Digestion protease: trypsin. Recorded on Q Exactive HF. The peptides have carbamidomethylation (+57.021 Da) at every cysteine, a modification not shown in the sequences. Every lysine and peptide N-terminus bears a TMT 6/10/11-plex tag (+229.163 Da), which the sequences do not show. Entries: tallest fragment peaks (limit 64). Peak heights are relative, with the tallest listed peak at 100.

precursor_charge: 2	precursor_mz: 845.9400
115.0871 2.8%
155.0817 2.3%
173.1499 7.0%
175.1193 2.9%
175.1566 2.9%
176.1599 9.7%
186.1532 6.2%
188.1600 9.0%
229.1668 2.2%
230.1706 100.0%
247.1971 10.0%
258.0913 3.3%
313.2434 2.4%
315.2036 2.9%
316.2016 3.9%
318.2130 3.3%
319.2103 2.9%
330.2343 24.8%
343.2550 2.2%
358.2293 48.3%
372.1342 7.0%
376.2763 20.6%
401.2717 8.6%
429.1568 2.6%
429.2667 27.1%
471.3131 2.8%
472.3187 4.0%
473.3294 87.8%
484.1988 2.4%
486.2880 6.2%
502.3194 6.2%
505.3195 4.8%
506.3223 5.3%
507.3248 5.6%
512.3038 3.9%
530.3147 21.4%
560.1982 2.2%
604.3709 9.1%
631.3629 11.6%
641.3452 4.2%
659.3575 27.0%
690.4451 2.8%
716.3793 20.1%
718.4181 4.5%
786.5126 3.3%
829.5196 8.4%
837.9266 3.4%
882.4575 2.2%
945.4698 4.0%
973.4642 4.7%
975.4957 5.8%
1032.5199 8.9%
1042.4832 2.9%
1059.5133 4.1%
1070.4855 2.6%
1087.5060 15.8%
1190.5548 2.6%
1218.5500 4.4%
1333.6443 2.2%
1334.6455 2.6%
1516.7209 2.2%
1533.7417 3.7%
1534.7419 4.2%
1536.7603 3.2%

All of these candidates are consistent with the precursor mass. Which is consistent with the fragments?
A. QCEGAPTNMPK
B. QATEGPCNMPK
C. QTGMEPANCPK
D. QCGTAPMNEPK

QATEGPCNMPK, option B. b and y ions with a match: 9 for A, 15 for B, 5 for C and 5 for D.

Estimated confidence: very strong, 99%
Fragment matches:
GP internal	155.0817
intact tag	230.1706
PC internal	258.0913
a1	330.2343
b1	358.2293
PCN internal	372.1342
y1	376.2763
a2	401.2717
GPCN internal	429.1568
b2	429.2667
y2	473.3294
a3	502.3194
b3-H2O	512.3038
b3	530.3147
y3	604.3709
a4	631.3629
b4-H2O	641.3452
b4	659.3575
b5	716.3793
y4	718.4181
a7	945.4698
b7	973.4642
y6	975.4957
y7	1032.5199
a8	1059.5133
b8-NH3	1070.4855
b8	1087.5060
a9	1190.5548
b9	1218.5500
y10	1333.6443
y10 13C	1334.6455